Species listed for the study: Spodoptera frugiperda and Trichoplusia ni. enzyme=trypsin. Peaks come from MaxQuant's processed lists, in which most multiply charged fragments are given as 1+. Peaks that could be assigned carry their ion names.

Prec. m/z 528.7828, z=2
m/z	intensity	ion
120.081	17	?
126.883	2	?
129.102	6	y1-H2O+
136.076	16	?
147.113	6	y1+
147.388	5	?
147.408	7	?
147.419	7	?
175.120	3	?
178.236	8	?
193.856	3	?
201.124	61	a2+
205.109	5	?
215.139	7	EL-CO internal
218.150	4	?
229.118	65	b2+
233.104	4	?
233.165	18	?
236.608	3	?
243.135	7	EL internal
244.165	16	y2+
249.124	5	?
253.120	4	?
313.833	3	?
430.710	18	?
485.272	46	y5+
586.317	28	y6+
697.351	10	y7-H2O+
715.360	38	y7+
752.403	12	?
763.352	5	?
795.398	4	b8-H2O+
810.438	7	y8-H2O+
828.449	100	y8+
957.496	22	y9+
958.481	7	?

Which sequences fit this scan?
- VELETPGSPK - very high, 99%

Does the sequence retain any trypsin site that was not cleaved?
The peptide contains none.

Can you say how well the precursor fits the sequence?
Since the calculated m/z is 528.7822, the error works out to +1.1 ppm.

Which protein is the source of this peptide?
Neurexin-4 isoform X2 (LOC113501080, A0A7E5WB43, Trichoplusia ni), residues 420 to 429.